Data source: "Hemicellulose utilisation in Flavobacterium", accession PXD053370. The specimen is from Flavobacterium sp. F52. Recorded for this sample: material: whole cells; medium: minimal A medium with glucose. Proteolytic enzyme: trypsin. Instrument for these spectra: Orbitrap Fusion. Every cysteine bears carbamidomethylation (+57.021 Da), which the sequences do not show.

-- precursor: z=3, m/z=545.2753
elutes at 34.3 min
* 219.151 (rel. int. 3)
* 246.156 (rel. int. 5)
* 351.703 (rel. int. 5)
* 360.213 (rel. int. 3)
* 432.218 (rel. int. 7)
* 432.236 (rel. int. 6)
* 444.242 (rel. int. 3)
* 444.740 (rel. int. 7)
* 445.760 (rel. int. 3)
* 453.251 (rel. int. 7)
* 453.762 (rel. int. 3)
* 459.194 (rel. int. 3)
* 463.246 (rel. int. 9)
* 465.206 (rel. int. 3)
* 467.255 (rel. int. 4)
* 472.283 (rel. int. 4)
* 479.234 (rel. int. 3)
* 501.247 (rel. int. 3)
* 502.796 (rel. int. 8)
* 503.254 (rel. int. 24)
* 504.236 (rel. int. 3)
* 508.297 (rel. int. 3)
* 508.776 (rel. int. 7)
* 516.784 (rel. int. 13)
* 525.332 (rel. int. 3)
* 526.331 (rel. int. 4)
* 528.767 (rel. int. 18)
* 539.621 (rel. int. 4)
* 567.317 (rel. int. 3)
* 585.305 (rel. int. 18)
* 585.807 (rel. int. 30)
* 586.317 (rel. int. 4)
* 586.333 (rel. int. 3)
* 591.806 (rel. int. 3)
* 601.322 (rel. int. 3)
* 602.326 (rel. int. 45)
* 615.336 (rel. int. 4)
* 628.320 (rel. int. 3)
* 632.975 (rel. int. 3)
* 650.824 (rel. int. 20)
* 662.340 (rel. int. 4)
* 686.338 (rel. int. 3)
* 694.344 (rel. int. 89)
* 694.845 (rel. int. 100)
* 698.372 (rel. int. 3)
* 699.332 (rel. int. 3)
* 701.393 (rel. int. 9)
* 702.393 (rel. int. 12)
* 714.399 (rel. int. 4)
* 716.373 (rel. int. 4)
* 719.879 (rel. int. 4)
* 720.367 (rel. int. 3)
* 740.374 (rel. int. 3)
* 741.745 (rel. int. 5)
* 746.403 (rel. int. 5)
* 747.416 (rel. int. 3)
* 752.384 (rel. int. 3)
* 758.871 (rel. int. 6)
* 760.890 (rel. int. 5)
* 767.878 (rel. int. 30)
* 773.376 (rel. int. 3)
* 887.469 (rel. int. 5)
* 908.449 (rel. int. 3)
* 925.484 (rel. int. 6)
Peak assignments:
y12++ isotope: 694.845
y12++: 694.344
y13++: 767.878
y11++: 650.824
y10++: 585.305
y9++: 528.767
y8++: 463.246
y13-H2O++: 758.871
y8+: 925.484
a2+: 219.151
y4-NH3+: 508.297
y8-NH3+: 908.449
FSML internal: 479.234
Potential peptides:
  VFSMLMGDEVPPRR - very high
Modifications: none | Precursor mass error: -4.6 ppm | Bond coverage: 6 of 13 | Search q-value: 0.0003 | Residues whose order the peaks leave open: G7-R14